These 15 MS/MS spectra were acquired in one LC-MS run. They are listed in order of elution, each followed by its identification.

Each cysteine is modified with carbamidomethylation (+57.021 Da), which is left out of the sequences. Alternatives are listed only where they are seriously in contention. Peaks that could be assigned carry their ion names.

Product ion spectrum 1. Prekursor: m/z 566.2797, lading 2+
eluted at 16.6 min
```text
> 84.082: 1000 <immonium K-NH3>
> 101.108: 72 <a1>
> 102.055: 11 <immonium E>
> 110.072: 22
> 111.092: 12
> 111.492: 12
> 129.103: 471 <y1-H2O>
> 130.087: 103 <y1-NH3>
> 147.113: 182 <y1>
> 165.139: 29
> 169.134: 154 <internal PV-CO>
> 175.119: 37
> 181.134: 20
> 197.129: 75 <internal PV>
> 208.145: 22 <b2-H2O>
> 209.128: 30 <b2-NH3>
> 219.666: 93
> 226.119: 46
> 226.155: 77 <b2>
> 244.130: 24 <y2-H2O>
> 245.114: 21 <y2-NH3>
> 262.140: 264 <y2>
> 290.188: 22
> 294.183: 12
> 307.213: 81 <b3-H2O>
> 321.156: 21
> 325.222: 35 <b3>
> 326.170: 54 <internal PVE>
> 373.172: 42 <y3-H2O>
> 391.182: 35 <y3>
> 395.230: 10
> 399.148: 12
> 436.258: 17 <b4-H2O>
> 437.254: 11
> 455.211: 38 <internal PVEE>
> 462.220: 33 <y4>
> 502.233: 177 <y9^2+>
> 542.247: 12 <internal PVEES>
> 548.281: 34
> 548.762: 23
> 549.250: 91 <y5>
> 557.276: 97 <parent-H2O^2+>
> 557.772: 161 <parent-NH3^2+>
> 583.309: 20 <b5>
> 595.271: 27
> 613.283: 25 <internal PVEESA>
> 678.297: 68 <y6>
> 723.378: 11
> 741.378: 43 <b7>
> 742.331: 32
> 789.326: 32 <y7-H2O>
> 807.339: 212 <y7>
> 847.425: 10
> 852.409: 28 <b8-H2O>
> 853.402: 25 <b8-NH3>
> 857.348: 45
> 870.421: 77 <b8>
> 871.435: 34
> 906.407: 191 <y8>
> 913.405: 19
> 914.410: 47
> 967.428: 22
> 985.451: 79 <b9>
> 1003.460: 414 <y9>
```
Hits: {"KPVEESAEDK": "99%"}
Protein match: Tenectin isoform 1 (tnc, D0UGE6); Position in protein: 1286-1295; Taxon: Drosophila melanogaster

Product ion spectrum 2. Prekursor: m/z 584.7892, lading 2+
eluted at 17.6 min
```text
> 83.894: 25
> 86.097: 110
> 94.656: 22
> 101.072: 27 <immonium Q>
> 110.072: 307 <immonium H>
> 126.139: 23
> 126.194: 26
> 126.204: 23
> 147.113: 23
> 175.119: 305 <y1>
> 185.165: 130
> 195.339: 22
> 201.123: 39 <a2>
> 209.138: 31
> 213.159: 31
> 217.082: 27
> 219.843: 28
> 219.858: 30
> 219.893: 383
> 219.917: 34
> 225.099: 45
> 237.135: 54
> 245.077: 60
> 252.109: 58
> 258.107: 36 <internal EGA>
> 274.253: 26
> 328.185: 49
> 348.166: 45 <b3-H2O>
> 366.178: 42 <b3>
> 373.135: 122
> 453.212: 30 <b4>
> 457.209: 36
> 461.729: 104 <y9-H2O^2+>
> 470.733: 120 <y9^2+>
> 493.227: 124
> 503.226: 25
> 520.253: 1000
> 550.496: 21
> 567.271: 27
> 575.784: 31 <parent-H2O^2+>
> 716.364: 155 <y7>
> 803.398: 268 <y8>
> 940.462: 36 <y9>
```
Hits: {"EVHSGVQEGAR": "90%"}
Protein match: Trifunctional purine biosynthetic protein adenosine-3 (ade3-RA, F3YDH3); Position in protein: 907-917; Taxon: Drosophila melanogaster

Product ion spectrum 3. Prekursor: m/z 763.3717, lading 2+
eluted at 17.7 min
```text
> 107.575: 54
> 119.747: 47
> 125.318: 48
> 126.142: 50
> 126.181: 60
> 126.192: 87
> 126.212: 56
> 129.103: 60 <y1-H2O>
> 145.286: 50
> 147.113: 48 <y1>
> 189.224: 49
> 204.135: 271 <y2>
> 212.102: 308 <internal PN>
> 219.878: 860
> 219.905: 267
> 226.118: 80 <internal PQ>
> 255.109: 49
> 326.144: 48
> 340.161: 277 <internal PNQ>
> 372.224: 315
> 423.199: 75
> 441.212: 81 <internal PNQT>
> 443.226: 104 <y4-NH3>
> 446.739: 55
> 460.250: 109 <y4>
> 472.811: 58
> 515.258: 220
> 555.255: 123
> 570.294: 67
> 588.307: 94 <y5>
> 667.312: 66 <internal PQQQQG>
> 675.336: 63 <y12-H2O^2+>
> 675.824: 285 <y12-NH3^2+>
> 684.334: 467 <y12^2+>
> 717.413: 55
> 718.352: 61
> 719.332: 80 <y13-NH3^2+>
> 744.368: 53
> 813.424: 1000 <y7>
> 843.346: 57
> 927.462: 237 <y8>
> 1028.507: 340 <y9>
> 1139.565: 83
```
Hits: {"ASPNQTNPQQQQGK": "99%"}
Protein match: Transcription factor BTF3 (uncNacbeta, Q9VPR2); Position in protein: 724-737; Taxon: Drosophila melanogaster

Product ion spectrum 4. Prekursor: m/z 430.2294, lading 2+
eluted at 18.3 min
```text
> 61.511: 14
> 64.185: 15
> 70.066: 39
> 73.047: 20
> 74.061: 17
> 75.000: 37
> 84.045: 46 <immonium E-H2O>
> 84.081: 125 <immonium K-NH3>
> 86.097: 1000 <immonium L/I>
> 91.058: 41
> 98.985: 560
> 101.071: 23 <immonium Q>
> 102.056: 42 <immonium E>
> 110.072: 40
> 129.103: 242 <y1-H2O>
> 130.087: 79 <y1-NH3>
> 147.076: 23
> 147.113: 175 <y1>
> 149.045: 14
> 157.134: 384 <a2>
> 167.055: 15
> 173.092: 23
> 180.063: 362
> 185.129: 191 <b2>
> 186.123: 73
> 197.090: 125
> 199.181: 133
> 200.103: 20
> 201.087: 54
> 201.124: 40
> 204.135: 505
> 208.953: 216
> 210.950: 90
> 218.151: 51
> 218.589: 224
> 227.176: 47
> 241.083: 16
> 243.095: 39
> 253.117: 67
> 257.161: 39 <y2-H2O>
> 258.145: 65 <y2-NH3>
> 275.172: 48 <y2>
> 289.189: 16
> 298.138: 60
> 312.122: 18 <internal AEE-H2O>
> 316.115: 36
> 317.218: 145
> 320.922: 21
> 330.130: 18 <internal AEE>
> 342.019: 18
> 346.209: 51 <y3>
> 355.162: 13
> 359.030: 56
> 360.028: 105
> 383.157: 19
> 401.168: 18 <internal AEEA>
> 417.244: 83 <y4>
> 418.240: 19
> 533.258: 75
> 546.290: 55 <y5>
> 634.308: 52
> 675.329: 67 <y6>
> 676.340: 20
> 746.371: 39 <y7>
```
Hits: {"LAEEAAQK": "99%"}
Protein match: Uncharacterized protein CG45076 (CG45076, C0HK92); Position in protein: 470-477; Taxon: Drosophila melanogaster

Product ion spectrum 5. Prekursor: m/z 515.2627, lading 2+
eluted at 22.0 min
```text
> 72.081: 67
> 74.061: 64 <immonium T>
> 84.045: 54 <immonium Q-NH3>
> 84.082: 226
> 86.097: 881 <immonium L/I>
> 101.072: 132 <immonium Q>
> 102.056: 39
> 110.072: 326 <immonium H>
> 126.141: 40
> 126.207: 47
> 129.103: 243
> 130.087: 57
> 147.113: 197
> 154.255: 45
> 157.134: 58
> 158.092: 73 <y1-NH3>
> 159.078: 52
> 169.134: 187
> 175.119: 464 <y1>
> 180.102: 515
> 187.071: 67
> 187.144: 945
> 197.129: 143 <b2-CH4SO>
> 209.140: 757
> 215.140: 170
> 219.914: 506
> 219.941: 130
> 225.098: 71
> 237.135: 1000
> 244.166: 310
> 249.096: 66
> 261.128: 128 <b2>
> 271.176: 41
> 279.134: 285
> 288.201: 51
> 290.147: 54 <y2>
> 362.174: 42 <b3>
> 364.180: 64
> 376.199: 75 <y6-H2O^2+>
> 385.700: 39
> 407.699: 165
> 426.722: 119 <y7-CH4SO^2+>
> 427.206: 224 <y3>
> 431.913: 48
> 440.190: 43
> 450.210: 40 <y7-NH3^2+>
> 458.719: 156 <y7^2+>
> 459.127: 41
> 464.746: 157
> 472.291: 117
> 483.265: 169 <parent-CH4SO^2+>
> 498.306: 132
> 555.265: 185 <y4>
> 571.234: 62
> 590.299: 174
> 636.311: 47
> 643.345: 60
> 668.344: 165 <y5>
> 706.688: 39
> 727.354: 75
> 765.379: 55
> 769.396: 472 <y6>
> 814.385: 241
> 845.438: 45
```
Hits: {"LM(ox)TLQHDR": "99%"}
Protein match: ER membrane protein complex subunit 8/9 homolog (EMC8-9, Q9W1Y1); Position in protein: 121-128; Taxon: Drosophila melanogaster

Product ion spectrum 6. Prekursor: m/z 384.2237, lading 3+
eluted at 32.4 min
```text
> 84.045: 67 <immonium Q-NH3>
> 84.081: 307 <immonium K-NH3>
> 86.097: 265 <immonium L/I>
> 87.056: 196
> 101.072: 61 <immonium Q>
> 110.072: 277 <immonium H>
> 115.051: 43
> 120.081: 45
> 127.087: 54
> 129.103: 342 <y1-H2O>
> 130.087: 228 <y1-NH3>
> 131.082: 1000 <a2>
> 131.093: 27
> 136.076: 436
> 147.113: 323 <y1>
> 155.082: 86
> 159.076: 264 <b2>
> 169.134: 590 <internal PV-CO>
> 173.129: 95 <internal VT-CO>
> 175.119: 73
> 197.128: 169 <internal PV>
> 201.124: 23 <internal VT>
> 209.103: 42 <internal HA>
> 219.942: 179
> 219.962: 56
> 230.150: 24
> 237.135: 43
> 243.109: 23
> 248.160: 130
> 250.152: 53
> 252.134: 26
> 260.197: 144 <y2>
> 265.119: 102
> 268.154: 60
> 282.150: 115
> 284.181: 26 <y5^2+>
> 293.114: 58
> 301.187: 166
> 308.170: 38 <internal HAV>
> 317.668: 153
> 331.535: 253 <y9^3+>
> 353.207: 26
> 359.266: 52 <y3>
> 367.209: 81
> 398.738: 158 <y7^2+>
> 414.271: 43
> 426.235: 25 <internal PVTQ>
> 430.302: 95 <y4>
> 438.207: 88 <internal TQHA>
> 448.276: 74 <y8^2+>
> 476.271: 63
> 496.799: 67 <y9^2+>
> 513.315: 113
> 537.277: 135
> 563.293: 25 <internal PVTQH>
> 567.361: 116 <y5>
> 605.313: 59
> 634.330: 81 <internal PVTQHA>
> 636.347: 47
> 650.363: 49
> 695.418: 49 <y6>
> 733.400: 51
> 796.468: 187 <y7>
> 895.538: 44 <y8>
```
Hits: {"SAPVTQHAVLK": "99%"}

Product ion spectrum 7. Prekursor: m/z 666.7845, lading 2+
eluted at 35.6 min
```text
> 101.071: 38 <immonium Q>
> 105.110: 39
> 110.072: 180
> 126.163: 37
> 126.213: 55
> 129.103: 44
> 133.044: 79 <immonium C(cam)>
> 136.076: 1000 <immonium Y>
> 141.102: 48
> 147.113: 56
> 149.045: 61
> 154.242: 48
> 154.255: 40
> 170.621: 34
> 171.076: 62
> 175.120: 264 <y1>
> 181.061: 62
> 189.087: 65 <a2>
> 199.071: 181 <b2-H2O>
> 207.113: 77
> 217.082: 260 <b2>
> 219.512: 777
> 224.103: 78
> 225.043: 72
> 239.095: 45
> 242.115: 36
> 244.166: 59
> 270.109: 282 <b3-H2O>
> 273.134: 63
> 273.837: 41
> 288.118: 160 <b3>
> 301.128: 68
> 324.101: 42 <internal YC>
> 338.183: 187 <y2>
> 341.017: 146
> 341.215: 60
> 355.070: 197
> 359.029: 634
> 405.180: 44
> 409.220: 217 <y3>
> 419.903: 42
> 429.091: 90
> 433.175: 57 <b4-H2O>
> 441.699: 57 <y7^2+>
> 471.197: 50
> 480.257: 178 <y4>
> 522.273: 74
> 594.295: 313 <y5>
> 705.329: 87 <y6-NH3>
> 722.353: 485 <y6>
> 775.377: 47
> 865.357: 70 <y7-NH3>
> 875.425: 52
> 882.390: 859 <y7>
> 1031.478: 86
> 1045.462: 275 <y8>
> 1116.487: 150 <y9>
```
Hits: {"ESAYCQNAAYR": "99%"}
Protein match: protein-serine/threonine phosphatase (Cg17746, Q9VZS1); Position in protein: 13-23; Taxon: Drosophila melanogaster

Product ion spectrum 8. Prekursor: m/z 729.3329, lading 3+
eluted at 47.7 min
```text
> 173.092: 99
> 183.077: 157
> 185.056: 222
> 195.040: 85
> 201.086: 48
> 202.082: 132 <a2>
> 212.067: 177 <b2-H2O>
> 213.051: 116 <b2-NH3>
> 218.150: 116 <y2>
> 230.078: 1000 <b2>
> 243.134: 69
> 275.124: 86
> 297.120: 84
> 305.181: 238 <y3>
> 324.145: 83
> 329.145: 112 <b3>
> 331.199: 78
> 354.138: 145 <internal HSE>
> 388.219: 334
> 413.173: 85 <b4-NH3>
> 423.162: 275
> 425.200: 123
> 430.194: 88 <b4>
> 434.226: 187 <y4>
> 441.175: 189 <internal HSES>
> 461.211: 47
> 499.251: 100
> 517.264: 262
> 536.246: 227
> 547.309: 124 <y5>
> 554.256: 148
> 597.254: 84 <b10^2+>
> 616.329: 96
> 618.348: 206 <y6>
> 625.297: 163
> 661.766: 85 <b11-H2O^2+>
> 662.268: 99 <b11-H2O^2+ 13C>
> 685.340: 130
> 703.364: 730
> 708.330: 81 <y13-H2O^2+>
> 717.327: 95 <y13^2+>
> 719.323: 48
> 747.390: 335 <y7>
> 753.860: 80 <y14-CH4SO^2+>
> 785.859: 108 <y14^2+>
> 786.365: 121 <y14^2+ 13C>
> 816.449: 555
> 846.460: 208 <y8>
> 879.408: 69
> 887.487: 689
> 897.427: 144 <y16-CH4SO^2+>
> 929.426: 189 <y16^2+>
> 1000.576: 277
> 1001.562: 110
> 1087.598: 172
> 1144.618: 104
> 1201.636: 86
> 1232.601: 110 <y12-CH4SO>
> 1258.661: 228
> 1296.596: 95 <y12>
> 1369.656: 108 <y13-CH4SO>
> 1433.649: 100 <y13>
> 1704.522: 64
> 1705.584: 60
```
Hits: {"DNVTWHHSESM(ox)VEAIESAK": "99%"}
Protein match: Fat body protein 2 (Fbp2, P54398); Position in protein: 196-214; Taxon: Drosophila melanogaster
Likely interfering peptide: EAGGGSLAISVEGPSK/2 at m/z 729.88, with b2 (201.086), y3 (331.199), y4 (388.219), y5 (517.264), y6 (616.329), y7 (703.364), y8 (816.449), y9 (887.487), y11 (1087.598), y12 (1144.618), y13 (1201.636), y14 (1258.661)

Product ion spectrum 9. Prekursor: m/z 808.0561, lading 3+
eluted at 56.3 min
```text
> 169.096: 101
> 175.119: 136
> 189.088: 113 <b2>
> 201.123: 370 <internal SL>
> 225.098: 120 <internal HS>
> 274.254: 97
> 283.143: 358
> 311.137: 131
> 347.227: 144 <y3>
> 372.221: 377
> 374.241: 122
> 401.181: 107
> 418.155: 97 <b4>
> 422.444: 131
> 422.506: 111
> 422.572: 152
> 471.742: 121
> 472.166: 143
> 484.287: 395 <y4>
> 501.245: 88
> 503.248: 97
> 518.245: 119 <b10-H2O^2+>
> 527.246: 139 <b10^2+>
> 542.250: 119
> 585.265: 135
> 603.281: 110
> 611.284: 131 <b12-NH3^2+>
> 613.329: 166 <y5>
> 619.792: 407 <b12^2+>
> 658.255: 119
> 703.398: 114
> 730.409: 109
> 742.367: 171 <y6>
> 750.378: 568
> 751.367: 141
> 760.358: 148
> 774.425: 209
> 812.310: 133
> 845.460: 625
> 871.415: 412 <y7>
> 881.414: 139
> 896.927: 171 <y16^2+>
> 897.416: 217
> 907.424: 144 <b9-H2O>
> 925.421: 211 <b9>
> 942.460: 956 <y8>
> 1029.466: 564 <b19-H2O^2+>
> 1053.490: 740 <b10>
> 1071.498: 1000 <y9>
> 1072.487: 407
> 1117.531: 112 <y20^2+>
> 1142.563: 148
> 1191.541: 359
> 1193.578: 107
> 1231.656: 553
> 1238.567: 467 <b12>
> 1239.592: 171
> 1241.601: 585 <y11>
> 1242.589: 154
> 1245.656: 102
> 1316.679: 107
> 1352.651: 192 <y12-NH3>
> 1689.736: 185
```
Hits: {"STDNLVHSAQQGLEAEEEHSLK": "99%"}
Protein match: Rhea, isoform B (rhea, Q9VSL8); Position in protein: 2473-2494; Taxon: Drosophila melanogaster

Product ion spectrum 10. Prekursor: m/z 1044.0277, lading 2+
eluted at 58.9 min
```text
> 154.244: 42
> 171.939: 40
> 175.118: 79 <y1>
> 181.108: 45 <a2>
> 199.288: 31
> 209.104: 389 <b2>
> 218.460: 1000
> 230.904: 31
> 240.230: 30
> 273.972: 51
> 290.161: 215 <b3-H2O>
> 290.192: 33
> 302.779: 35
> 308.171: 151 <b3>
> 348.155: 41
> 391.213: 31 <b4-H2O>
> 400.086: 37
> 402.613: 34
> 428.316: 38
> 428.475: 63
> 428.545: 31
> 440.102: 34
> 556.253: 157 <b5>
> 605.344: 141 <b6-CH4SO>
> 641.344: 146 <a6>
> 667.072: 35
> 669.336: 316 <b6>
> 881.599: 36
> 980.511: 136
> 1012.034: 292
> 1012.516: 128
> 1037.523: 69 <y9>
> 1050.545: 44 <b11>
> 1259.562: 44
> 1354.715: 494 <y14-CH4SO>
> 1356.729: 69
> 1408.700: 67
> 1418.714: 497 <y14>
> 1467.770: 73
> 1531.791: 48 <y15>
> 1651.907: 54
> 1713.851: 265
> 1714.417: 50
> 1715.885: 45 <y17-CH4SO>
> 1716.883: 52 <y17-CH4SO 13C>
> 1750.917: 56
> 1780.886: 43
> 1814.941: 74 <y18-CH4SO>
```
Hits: {"HAVTM(ox)LPGGGIGPELM(ox)GYVR": "90%"}
Protein match: Isocitrate dehydrogenase (NAD(+)) 3 non-catalytic subunit gamma, isoform A (Idh3g, Q8MT18); Position in protein: 58-77; Taxon: Drosophila melanogaster

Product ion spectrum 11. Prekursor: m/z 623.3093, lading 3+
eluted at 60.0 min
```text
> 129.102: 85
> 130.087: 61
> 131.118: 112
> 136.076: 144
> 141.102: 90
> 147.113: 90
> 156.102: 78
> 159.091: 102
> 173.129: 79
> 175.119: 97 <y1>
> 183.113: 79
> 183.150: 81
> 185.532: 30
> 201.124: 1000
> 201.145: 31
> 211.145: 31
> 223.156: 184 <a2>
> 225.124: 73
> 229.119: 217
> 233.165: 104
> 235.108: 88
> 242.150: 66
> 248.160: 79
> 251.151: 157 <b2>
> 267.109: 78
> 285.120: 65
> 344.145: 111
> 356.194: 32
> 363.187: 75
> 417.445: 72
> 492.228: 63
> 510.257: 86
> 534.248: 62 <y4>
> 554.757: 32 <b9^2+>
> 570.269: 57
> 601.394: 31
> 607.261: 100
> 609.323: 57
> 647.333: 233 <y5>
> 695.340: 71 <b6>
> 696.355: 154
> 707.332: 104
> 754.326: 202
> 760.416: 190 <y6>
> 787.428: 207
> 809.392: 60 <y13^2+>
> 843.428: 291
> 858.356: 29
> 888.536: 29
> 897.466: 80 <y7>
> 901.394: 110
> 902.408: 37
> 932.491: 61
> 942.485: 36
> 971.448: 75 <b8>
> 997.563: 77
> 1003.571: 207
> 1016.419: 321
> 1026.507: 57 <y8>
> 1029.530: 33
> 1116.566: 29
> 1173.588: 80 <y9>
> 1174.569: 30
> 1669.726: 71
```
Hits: {"HLSDIEFEHILQCAR": "99%"}
Protein match: Uncoordinated 115a, isoform B (Unc-115a, E1JIH3); Position in protein: 809-823; Taxon: Drosophila melanogaster

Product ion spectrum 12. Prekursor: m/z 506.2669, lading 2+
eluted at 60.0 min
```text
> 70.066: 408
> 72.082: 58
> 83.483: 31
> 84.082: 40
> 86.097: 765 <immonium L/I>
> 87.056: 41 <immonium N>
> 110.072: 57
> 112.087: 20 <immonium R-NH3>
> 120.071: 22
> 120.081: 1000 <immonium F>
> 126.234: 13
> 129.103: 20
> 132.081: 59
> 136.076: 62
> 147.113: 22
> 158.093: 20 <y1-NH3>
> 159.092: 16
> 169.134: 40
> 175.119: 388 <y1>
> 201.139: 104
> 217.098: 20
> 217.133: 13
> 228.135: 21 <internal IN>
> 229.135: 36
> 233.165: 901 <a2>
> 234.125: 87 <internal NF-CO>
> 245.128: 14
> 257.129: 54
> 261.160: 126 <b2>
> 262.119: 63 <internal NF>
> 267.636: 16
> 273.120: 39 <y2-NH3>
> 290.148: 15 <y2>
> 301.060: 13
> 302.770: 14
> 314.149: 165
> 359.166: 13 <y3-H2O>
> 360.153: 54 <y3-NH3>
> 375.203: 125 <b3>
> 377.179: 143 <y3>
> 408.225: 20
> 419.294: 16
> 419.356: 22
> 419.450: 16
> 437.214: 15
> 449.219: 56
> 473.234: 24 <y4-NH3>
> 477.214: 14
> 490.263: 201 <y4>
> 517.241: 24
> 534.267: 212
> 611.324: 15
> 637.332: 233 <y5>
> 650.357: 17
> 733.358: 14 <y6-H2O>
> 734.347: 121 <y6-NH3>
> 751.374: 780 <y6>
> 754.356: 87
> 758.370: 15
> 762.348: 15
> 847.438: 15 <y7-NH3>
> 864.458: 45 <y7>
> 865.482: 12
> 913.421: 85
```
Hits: {"FINFLSDR": "99%"}
Protein match: Stretchin-Mlck, isoform R (Strn-Mlck, A1ZA73); Position in protein: 458-465; Taxon: Drosophila melanogaster

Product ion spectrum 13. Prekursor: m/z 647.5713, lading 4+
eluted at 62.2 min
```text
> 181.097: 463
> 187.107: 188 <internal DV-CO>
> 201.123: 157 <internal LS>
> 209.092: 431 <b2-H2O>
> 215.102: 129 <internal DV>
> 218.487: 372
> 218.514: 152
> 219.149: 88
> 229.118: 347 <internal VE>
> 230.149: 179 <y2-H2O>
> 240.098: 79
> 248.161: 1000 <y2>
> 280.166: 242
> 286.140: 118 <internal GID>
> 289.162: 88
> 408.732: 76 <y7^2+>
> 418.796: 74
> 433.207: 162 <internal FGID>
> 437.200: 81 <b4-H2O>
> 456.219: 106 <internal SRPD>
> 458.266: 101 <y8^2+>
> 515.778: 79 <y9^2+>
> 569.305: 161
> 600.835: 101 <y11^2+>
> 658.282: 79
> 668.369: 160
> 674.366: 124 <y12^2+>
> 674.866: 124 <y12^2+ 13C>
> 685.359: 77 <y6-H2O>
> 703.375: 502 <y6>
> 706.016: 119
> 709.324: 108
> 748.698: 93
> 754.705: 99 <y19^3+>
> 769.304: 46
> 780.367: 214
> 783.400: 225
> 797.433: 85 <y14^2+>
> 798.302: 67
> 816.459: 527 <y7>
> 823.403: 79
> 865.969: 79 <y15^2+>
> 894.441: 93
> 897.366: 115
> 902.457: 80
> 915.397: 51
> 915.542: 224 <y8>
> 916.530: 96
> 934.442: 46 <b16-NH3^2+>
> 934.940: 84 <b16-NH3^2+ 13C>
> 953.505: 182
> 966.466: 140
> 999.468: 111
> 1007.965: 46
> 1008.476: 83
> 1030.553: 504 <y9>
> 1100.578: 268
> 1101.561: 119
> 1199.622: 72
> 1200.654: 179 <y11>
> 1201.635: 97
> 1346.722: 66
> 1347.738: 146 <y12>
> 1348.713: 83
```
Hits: {"EPVEQNCHFVFGIDVLSRPDTK": "90%"}

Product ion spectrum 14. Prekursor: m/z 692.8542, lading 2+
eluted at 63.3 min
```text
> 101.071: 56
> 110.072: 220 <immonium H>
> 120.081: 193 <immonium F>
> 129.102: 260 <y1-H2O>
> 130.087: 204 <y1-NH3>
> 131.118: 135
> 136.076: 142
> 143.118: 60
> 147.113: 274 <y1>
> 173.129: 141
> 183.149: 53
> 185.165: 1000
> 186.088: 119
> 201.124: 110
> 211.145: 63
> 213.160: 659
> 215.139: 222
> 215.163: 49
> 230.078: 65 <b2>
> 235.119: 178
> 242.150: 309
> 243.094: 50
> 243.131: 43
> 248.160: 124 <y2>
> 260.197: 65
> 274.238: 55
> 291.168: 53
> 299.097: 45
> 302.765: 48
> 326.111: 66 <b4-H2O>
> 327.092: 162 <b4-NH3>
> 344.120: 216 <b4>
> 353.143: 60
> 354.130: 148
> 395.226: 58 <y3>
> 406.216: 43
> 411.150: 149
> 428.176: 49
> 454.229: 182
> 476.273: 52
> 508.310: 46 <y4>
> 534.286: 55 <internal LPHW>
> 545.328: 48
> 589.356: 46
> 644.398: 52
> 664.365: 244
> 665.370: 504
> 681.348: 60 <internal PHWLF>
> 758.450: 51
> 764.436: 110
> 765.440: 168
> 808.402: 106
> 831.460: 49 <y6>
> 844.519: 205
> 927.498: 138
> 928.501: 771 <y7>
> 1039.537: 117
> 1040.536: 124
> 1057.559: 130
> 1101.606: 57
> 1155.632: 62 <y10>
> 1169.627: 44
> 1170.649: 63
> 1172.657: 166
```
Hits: {"DNGGLPHWLFTK": "99%"}
Protein match: Beta galactosidase, isoform A (Gal, Q9VMJ5); Position in protein: 145-156; Taxon: Drosophila melanogaster

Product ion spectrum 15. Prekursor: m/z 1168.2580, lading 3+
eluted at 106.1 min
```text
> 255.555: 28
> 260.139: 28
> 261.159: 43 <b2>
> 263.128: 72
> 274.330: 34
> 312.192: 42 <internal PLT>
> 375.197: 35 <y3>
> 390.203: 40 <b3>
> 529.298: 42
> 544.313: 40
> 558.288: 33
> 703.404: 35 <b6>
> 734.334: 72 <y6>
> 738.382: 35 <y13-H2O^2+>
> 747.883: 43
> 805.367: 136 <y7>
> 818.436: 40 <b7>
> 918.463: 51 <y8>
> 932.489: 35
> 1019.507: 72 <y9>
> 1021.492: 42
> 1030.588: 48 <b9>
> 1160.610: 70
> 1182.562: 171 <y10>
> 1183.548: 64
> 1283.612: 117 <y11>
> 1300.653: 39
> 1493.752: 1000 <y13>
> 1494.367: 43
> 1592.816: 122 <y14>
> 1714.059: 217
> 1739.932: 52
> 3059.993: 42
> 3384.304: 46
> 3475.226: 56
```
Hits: {"LFESLIDLVDGEATM(ox)LFVPLTYTLATEEAER": "90%"}
Protein match: COP9 signalosome complex subunit 6 (CSN6, Q9VCY3); Position in protein: 181-211; Taxon: Drosophila melanogaster

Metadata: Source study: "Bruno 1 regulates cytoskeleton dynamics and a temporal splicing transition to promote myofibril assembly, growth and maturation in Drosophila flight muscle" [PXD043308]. Origin (species): Drosophila melanogaster. Conditions of this sample: material: flight muscle. Protease for the digest: trypsin. Acquisition details: instrument Q Exactive HF, fragmentation HCD.